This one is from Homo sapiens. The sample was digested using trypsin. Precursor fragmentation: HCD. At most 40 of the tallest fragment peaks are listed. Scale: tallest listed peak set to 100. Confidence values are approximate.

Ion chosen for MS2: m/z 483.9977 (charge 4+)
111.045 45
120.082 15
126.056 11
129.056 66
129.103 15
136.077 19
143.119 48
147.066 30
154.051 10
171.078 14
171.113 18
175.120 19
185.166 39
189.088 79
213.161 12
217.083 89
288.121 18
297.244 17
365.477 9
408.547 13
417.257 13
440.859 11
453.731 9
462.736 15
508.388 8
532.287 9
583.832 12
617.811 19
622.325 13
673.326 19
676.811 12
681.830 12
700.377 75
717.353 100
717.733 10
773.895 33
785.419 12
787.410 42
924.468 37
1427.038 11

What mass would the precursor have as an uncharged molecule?
Computed: 1931.962 Da. Method: (m/z − 1.00728) × 4.

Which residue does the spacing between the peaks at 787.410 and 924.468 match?
The gap amounts to 137.058; the matching residue is histidine (H) at residue mass 137.059.

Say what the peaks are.
y1	175.12
y3	417.26
y4	532.29
y6	700.38
y7	787.41
y8	924.47
y8^2	462.74
y10^2	617.81
y11^2	681.83
y12^2	717.35
y13^2	773.90
b2	217.08
b3	288.12
y8-18^2	453.73
y11-17^2	673.33
a2	189.09
int AV-28	143.12
int AV	171.11
int VI-28	185.17
int VI	213.16
F immonium	120.08
Y immonium	136.08

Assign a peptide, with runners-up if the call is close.
SEAVIAQFYHSPADNKR - 0.99